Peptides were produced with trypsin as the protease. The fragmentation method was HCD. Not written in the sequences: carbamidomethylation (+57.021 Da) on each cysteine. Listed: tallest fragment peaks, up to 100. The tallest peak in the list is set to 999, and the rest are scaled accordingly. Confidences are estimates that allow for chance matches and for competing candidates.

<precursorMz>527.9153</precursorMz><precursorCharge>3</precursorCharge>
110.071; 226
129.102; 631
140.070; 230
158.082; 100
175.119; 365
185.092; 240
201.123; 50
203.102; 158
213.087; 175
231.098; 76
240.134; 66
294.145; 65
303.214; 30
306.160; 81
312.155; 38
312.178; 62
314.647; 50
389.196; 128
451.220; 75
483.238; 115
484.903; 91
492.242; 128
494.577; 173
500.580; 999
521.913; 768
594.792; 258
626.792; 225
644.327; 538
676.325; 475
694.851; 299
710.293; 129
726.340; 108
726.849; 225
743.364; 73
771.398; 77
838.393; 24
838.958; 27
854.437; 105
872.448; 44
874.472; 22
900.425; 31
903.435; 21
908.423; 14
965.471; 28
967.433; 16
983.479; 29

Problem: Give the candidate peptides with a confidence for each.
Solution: ETVEREKEQM[Oxidation]MR (prob. 95%)

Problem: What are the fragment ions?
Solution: [(521.913, "parent-H2O 3+"), (644.327, "y10-CH4SO 2+"), (676.325, "y10 2+"), (175.119, "y1"), (694.851, "y11-CH4SO 2+"), (594.792, "y9-CH4SO 2+"), (626.792, "y9 2+"), (726.849, "y11 2+"), (213.087, "b2-H2O"), (203.102, "a2"), (710.293, "y5"), (492.242, "b8-H2O 2+"), (389.196, "y3-CH4SO"), (726.340, "b6-H2O"), (854.437, "b7-H2O"), (484.903, "y11 3+"), (306.160, "y2"), (231.098, "b2"), (451.220, "y10 3+"), (201.123, "int TV"), (872.448, "b7"), (312.155, "b3-H2O"), (983.479, "b8-H2O"), (838.393, "y6"), (903.435, "y7-CH4SO"), (967.433, "y7")]